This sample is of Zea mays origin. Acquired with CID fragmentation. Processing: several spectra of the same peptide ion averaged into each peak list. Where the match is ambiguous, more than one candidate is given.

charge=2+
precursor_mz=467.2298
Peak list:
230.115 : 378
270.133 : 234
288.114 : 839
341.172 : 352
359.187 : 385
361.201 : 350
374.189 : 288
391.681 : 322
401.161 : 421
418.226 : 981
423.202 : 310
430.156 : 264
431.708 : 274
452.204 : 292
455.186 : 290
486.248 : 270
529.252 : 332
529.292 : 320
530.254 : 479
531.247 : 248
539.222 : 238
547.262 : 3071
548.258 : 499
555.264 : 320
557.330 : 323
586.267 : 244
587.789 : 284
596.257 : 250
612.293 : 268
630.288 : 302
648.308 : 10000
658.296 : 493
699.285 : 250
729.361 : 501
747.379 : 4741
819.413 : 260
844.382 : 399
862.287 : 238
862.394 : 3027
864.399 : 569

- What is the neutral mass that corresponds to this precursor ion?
  932.445 Da, found by subtracting 1.00728 from the m/z and multiplying the difference by 2.

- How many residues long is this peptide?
  Residues: 9.

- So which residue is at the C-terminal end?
  That is lysine (K).

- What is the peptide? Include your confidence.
  ADVTEGVDK
Match probability: 99%
Runners-up: none in contention

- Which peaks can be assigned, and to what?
  288.11 = int TEG, 361.20 = y3, 374.19 = y7(2+), 401.16 = int EGVD, 418.23 = y4, 423.20 = y8-NH3(2+), 431.71 = y8(2+), 529.25 = y5-H2O, 530.25 = y5-NH3, 547.26 = y5, 548.26 = y5 isotope, 630.29 = y6-H2O, 648.31 = y6, 729.36 = y7-H2O, 747.38 = y7, 844.38 = y8-H2O, 862.39 = y8

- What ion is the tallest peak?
  The peak at m/z 648.308 is the ion y6, which here means the last 6 residues (TEGVDK), charge 1+.